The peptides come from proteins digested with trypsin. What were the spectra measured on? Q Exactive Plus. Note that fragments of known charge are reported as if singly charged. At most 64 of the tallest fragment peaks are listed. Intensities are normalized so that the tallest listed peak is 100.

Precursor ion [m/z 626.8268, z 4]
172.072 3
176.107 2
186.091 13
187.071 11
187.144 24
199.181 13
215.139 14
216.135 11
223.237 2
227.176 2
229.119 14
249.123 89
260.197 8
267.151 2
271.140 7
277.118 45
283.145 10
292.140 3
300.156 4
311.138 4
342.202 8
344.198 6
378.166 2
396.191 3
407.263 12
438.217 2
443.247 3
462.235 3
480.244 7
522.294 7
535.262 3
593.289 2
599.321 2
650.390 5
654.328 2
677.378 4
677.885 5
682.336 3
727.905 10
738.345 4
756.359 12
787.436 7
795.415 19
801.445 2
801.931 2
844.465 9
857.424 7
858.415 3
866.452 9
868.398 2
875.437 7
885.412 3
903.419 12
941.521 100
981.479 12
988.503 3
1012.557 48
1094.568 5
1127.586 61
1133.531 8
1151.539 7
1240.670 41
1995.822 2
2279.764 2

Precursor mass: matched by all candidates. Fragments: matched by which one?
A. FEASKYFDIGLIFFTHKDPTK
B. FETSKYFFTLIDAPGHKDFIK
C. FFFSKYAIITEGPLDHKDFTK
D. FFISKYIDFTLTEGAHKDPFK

It is B, FETSKYFFTLIDAPGHKDFIK. The b and y ion matches total 1 for A, 19 for B, 0 for C and 0 for D.

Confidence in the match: high, 99%
Peak assignments: int DA 187.071; int TL-28 187.144; int LI-28 199.181; int TL 215.139; int SK 216.135; int LI 227.176; int ID 229.119; a2 249.123; y2 260.197; b2 277.118; int YF-28 283.145; int PGH 292.140; int IDA 300.156; int YF 311.138; int LID 342.202; b3 378.166; int FFT 396.191; y3 407.263; int TLID 443.247; int TSKY 480.244; y4 522.294; int PGHKD 535.262; b5 593.289; y5 650.390; y12(2+) 677.378; y12(2+)+i 677.885; int PGHKDF 682.336; y13(2+) 727.905; b6-18 738.345; b6 756.359; y6 787.436; y14(2+) 801.445; y7 844.465; y15-17(2+) 866.452; b7-18 885.412; b7 903.419; y8 941.521; y9 1012.557; y10 1127.586; b9-18 1133.531; b9 1151.539; y11 1240.670